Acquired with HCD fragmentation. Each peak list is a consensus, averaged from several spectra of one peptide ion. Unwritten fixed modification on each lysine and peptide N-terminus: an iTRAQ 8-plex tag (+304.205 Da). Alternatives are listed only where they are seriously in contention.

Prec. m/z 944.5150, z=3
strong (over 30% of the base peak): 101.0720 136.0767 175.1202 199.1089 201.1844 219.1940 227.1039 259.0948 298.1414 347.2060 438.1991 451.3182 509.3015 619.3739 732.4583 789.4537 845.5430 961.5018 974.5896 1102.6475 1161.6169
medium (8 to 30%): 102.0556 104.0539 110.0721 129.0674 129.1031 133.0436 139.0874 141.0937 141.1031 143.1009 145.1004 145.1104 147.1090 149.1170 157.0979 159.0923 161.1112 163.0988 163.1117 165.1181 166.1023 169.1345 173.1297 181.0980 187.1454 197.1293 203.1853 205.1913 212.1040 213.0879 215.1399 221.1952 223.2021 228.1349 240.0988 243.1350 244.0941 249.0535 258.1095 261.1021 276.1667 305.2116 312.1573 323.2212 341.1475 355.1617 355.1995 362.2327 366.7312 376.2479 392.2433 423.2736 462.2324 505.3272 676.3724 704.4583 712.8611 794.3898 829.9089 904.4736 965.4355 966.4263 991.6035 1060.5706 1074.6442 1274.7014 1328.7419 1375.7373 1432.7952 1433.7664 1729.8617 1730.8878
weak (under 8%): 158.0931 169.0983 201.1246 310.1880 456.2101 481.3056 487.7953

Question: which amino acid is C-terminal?
It is arginine (R).

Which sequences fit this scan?
* SINLLEQPEAGTITVGDITIDTAR (prob. 0.99)

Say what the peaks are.
1102.65 b7; 961.50 y9; 1161.62 y11; 732.46 b4; 347.21 y3; 845.54 b5; 974.59 b6; 619.37 b3; 175.12 y1; 298.14 int. PEA; 789.45 y7; 101.07 imm. Q; 102.06 imm. E; 1060.57 y10; 305.21 whole tag; 392.24 b1; 676.37 y6; 462.23 y4; 1274.70 y12; 355.16 int. EQP; 505.33 b2; 904.47 y8; 258.11 int. EAG; 704.46 a4; 240.10 int. EAG-H2O; 1375.74 y13; 1074.64 a7; 1328.74 b9; 456.21 int. PEAGT; 158.09 y1-NH3

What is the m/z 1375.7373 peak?
The annotation at m/z 1375.7373 is y13, which stands for the last 13 residues (TITVGDITIDTAR), charge 1+.